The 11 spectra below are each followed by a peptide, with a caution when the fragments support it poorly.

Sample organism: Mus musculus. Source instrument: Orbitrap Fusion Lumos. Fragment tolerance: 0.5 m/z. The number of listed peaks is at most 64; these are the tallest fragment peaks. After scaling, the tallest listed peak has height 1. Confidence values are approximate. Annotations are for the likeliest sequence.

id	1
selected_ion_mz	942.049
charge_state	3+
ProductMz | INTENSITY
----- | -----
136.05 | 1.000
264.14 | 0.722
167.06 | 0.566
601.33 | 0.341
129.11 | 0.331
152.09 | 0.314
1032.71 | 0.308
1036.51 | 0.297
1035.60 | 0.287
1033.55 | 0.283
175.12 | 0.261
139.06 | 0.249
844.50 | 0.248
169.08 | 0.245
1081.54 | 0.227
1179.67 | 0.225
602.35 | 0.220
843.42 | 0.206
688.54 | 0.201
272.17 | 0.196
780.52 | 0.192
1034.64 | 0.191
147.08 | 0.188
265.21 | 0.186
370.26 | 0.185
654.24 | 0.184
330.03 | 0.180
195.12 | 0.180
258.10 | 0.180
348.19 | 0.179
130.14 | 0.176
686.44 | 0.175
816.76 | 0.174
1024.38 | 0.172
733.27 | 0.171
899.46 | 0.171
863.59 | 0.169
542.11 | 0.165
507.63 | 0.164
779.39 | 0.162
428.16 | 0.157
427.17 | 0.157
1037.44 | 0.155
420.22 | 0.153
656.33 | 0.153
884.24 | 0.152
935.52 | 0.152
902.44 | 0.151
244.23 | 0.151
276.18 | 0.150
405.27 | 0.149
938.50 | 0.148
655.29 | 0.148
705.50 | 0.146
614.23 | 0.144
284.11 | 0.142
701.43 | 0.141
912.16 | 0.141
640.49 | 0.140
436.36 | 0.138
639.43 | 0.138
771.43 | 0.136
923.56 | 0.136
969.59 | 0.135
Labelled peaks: -
Putative IDs: not identified

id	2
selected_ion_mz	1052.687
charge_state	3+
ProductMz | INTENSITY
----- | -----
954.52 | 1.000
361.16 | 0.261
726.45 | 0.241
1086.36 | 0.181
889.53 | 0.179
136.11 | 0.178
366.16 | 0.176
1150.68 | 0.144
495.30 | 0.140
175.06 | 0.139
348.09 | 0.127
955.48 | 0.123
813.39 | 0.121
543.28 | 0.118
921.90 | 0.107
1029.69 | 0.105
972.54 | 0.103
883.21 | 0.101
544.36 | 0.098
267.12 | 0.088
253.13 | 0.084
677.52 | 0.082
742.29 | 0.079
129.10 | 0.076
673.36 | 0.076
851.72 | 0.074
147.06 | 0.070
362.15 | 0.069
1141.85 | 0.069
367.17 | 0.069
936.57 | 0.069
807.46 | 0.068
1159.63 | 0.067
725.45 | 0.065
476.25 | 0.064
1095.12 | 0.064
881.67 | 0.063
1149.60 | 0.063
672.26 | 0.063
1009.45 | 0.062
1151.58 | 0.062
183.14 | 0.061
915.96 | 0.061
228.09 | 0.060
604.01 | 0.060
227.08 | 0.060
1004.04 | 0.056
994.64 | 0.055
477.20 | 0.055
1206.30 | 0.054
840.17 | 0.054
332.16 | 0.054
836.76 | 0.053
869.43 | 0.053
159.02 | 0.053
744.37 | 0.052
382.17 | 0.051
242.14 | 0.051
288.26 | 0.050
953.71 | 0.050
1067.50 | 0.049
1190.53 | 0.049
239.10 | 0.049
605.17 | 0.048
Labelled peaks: -
Putative IDs: no reliable match

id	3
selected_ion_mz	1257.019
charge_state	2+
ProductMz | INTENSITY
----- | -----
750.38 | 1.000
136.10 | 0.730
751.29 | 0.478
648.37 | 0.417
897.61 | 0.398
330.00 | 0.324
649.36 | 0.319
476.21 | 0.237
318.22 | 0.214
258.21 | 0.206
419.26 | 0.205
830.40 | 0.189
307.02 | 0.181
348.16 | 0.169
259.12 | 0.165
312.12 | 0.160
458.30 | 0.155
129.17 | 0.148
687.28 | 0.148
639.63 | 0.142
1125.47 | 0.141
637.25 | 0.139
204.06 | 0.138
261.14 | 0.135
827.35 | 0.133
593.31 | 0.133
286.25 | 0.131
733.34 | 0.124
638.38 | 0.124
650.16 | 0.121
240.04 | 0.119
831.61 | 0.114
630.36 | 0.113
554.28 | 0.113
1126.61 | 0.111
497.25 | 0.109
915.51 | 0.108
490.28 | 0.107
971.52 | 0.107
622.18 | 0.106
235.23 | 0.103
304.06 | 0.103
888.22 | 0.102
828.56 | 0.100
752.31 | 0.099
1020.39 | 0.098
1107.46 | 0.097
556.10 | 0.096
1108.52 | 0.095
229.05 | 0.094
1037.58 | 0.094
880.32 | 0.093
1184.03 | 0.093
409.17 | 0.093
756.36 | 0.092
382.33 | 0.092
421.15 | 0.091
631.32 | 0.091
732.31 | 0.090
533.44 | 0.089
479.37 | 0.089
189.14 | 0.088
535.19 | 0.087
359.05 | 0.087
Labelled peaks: {"y2": 204.06, "y3": 261.14, "y4": 318.22, "y5": 419.26, "y8": 630.36, "y9": 687.28, "y25++": 897.61, "b2": 189.14, "y1-H2O": 129.17, "y10-H3PO4": 756.36, "y11-H3PO4": 827.35, "y13-H3PO4": 971.52, "y15-H3PO4": 1125.47, "y6 or b5-H2O": 476.21, "y15-H3PO4 isotope": 1126.61}
Putative IDs:
* TSSFAEPGGGGGGGGGGPGGSAS[Phospho]GPGGTGGGK, 90%
* TSSFAEPGGGGGGGGGGPGGS[Phospho]ASGPGGTGGGK, 10%
Modifications: phosphorylation on S23
Explained intensity: 23%
Protein: Glycogen synthase kinase-3 alpha (Gsk3a, Q2NL51)
Position in protein: 19-50
Organism: Mus musculus

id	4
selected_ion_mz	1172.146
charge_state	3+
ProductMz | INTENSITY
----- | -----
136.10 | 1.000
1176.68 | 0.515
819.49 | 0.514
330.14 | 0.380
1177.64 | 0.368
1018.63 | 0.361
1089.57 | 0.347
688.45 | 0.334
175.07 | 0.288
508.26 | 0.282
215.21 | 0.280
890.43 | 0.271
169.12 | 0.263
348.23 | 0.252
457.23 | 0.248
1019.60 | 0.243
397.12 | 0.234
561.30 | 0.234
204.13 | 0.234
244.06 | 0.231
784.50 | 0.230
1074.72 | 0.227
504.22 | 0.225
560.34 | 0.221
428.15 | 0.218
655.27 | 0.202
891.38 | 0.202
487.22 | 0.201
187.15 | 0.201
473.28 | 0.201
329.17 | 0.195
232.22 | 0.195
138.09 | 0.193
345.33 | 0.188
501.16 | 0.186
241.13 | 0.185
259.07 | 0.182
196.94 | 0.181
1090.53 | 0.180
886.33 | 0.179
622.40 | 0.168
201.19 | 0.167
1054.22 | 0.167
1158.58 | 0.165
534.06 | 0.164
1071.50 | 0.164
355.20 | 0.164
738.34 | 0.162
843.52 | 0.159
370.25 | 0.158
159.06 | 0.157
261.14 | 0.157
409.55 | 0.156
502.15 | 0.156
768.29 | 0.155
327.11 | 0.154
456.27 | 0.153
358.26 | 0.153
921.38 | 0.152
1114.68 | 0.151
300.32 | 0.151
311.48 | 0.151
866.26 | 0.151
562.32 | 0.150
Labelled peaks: -
Putative IDs: not identified

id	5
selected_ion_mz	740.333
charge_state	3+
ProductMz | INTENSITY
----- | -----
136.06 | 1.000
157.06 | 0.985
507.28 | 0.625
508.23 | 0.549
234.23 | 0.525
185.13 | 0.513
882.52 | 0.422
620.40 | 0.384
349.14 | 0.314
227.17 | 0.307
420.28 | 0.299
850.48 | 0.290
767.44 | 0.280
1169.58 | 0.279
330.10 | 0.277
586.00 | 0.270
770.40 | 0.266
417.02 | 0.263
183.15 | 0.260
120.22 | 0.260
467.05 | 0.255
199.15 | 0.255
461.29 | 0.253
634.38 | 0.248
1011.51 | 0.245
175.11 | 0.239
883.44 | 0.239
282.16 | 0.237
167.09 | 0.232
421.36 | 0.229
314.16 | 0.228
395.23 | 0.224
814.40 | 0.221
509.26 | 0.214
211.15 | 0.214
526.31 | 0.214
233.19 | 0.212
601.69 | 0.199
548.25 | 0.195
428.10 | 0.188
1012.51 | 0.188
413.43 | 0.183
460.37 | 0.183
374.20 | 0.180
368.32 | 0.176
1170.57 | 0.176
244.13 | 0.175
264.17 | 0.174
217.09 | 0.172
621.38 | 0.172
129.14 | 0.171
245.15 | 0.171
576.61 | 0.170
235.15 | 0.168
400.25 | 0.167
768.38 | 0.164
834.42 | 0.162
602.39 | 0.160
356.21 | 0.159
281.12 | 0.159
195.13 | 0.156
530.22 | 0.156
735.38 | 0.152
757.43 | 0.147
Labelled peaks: {"y2": 234.23, "y3": 349.14, "y3++": 175.11, "y4": 420.28, "y5": 507.28, "y6": 620.40, "y7": 767.44, "y8": 882.52, "y9": 1011.51, "b2": 185.13, "b3": 282.16, "b4": 395.23, "y1-H2O": 129.14, "y6-H2O": 602.39, "y13-H3PO4++": 735.38, "b2-H2O": 167.09, "b3-H2O": 264.17, "b7-H2O": 634.38, "b9-H3PO4": 850.48, "a2": 157.06, "imm F": 120.22, "imm Y": 136.06, "y6 isotope": 621.38, "y7 isotope": 768.38, "y8 isotope": 883.44, "y9 isotope": 1012.51}
Putative IDs:
* SPPLLGSES[Phospho]PYEDFLSADSK, 90%
* SPPLLGS[Phospho]ESPYEDFLSADSK, 10%
Modifications: phosphorylation on S9
Explained intensity: 52%
Protein: Microtubule-associated protein 1B (Map1b, P14873)
Position in protein: 1395-1414
Organism: Mus musculus

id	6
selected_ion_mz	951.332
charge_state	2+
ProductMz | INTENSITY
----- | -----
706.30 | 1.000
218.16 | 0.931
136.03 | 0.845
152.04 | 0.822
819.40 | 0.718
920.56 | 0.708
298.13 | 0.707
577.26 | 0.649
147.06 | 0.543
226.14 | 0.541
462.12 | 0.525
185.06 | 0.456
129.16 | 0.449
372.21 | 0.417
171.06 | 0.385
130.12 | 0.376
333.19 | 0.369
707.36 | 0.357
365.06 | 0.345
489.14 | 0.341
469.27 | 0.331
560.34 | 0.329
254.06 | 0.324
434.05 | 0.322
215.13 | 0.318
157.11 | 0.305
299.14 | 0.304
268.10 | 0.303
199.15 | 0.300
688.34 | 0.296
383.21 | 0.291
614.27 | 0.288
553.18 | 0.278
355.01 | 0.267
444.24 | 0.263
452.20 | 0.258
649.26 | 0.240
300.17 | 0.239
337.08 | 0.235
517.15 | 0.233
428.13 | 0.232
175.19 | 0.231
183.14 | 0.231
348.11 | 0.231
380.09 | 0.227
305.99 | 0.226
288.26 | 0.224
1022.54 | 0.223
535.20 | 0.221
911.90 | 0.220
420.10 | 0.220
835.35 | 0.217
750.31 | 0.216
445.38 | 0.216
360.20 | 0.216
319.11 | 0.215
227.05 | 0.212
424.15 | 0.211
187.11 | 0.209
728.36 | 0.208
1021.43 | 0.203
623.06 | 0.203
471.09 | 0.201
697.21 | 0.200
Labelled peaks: {"y1": 147.06, "y2": 218.16, "y3": 333.19, "y4": 462.12, "y5": 577.26, "y6": 706.30, "y7": 819.40, "y8": 920.56, "y9": 1021.43, "y1-H2O": 129.16, "y4-H2O": 444.24, "y6-H2O": 688.34, "b2-H3PO4": 199.15, "a4": 471.09, "y6 isotope": 707.36}
Putative IDs:
* ES[Phospho]SDS[Phospho]TNTTIEDEDAK, 25%
* ESS[Phospho]DS[Phospho]TNTTIEDEDAK, 25%
* ES[Phospho]S[Phospho]DSTNTTIEDEDAK, 15%
* ESSDS[Phospho]T[Phospho]NTTIEDEDAK, 10%
* anything else, 25%

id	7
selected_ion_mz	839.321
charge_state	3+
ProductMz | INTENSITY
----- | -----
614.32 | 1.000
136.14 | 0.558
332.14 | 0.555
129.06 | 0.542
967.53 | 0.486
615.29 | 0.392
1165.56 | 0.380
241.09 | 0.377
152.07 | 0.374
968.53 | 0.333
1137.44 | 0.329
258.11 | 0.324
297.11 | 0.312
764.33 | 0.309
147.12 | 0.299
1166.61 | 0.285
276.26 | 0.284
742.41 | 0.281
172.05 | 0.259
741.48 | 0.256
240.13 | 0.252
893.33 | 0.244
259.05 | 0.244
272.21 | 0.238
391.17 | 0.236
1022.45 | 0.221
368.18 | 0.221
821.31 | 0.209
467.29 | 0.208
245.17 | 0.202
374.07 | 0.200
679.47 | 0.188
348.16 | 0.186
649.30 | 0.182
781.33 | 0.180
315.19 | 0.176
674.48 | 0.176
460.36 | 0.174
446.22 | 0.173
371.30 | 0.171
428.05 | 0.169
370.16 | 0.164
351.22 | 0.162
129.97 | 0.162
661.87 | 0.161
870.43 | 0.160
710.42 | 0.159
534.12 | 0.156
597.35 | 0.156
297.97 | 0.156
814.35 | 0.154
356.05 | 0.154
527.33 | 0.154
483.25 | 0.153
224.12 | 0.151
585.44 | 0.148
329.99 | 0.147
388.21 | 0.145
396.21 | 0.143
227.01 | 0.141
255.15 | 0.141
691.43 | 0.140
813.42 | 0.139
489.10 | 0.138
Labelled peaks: {"y1": 147.12, "y2": 276.26, "y3": 391.17, "y5": 649.30, "y6": 764.33, "y7": 893.33, "y8": 1022.45, "y9": 1137.44, "b2": 172.05, "y1-H2O": 129.06, "y2-H2O": 258.11, "b3-H2O": 241.09}
Putative IDs:
* NGSLDS[Phospho]PGKQDAEDEEDEEDEK, 90%
* NGS[Phospho]LDSPGKQDAEDEEDEEDEK, 5%
Modifications: phosphorylation on S6
Explained intensity: 23%
Protein: Nuclear migration protein nudC (Nudc, O35685)
Position in protein: 134-155
Organism: Mus musculus

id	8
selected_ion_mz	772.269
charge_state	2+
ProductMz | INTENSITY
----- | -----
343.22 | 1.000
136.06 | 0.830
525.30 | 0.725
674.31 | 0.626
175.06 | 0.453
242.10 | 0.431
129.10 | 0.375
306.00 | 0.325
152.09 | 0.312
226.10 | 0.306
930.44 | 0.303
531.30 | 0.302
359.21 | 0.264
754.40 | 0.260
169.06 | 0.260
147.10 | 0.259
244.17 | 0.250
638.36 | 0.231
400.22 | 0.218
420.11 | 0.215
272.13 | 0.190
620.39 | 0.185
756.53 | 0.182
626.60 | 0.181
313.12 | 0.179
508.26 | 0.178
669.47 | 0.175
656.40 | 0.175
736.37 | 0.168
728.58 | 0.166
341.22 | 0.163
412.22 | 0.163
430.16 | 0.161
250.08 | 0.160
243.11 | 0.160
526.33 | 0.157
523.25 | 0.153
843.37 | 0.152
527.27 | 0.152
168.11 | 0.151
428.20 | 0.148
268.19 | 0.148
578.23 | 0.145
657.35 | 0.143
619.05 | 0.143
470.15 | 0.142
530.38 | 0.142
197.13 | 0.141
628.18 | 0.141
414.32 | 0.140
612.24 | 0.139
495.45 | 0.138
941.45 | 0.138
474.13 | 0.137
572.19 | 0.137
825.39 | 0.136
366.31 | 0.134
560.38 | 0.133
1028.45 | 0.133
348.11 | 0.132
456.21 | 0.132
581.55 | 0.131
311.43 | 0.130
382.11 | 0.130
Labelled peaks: {"y1": 175.06, "y3": 359.21, "y9": 941.45, "y10": 1028.45, "y3-H2O": 341.22, "y4-H3PO4": 428.20, "y4-H2O": 508.26, "y5-H3PO4": 525.30, "y6-H3PO4": 612.24, "y7-H3PO4": 669.47, "y9-H3PO4": 843.37, "y10-H3PO4": 930.44, "b9-H3PO4": 736.37, "b3-H3PO4 or y2-H2O": 244.17}
Putative IDs:
* SS[Phospho]SSSSSSGSPS[Phospho]PSR, 30%
* SSS[Phospho]SSSSSGSPS[Phospho]PSR, 25%
* S[Phospho]SSSSSSSGSPS[Phospho]PSR, 25%
* anything else, 20%

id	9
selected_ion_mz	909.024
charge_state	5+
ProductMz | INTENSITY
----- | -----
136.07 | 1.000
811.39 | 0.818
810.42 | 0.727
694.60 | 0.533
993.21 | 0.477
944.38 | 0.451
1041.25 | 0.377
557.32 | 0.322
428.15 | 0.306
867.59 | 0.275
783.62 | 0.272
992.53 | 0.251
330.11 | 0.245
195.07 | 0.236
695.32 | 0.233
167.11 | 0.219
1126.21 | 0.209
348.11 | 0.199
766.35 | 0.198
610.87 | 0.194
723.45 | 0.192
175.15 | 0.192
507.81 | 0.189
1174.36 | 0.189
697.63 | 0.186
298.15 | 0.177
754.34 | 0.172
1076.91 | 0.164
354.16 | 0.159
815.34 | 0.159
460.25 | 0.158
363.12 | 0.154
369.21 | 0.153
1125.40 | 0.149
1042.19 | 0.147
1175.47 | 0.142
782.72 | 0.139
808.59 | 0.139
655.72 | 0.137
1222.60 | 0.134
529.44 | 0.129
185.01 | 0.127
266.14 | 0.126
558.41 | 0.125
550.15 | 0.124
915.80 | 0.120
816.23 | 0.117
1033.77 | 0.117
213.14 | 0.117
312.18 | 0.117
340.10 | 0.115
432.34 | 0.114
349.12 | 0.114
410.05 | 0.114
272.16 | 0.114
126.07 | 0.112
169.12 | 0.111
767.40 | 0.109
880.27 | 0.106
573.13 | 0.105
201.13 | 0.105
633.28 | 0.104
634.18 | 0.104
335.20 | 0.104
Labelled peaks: -
Putative IDs: unknown

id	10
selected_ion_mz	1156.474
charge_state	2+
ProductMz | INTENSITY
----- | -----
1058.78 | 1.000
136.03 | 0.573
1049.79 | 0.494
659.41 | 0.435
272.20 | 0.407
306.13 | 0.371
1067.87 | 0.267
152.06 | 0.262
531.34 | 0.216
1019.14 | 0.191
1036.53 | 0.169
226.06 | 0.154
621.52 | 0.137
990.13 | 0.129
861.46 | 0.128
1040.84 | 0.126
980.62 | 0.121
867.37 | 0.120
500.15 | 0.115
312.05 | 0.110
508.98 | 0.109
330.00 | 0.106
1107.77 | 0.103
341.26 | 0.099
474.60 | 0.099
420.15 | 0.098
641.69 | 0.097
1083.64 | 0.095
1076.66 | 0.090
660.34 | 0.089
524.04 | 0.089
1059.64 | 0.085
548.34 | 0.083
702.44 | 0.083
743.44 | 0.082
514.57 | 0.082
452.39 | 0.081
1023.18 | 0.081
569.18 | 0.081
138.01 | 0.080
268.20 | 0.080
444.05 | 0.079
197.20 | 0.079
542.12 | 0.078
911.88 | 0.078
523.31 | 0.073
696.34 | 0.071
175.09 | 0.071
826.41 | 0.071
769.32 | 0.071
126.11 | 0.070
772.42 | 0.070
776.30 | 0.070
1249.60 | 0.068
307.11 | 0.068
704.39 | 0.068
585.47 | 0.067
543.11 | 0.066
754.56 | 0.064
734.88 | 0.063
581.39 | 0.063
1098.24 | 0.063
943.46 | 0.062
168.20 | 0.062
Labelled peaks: {"y1": 175.09, "y5": 531.34, "y6": 659.41, "y8": 861.46, "y12": 1249.60, "b2": 272.20, "b3-H3PO4": 341.26, "b9-H3PO4": 1036.53, "precursor-H3PO4++": 1107.77, "y6 isotope": 660.34}
Putative IDs:
* RDS[Phospho]S[Phospho]ESQLASTESDKPTTGR, 30%
* RDS[Phospho]SES[Phospho]QLASTESDKPTTGR, 15%
* RDSS[Phospho]ES[Phospho]QLASTESDKPTTGR, 15%
* RDS[Phospho]SESQLAST[Phospho]ESDKPTTGR, 10%
* anything else, 30%

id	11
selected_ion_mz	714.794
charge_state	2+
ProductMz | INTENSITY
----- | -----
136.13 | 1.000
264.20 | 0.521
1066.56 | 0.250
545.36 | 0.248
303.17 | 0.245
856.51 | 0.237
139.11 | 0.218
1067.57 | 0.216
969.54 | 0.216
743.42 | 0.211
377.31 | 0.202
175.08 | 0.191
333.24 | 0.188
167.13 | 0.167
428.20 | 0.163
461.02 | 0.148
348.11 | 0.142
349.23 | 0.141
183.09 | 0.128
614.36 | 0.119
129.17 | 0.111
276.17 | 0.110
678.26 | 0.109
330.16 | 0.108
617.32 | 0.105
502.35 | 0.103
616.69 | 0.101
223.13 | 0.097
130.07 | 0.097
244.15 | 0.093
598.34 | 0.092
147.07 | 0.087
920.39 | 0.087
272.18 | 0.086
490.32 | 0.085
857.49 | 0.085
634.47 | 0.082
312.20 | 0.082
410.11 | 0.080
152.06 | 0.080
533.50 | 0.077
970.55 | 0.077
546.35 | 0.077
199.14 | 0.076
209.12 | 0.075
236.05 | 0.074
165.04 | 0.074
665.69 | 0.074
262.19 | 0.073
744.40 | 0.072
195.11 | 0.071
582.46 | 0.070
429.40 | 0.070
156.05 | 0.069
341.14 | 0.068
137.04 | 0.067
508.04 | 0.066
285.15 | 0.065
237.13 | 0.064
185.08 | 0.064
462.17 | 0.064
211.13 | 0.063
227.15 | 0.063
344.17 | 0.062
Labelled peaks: {"y1": 175.08, "y2": 262.19, "y3": 333.24, "y5": 545.36, "y2-H2O": 244.15, "y6-H3PO4": 614.36, "y7-H3PO4": 743.42, "y8-H3PO4": 856.51, "y9-H3PO4": 969.54, "y10-H3PO4": 1066.56, "y11-H3PO4++": 582.46, "b2-H3PO4": 167.13, "b3-H3PO4": 264.20, "b3-H2O": 344.17, "b4-H3PO4": 377.31, "b5-H3PO4": 490.32, "y5 isotope": 546.35, "y7-H3PO4 isotope": 744.40, "y8-H3PO4 isotope": 857.49, "y9-H3PO4 isotope": 970.55}
Putative IDs:
* S[Phospho]PPLLES[Phospho]PDASR, 99%
Modifications: phosphorylation on S1 and phosphorylation on S7
Explained intensity: 38%
Protein: Sorting nexin-17 (Snx17, Q8BVL3)
Position in protein: 415-426
Organism: Mus musculus